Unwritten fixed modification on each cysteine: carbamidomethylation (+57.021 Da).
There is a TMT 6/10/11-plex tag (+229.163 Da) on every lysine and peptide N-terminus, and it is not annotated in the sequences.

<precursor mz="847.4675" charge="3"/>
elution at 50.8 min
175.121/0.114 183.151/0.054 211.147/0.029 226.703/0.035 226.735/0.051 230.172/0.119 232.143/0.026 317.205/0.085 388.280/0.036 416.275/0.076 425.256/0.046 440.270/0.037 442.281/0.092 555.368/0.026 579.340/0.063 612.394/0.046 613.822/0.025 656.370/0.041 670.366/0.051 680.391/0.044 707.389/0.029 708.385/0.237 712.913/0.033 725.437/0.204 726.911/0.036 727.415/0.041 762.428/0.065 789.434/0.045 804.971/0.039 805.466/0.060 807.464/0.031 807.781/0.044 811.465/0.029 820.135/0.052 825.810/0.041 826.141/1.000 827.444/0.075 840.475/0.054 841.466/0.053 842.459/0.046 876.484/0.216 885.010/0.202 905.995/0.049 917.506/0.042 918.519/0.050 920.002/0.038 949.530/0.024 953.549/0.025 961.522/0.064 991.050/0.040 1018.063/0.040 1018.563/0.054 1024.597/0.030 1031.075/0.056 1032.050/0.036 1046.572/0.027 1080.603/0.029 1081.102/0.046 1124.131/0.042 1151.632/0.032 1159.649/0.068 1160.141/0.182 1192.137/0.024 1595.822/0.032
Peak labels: no ion series assigned
Top hit: unknown

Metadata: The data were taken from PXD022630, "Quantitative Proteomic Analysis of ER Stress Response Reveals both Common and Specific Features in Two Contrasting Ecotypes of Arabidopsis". organism=Arabidopsis thaliana. Whole 9-day-old seedlings treated 12 h with 5 µg/mL tunicamycin or untreated; urea lysis, TCA precipitation, trypsin digestion, TMT labelling, high-pH reverse-phase fractionation, nanoLC-MS/MS on Q Exactive Plus. The proteins were cleaved with trypsin. Fragmentation technique: HCD.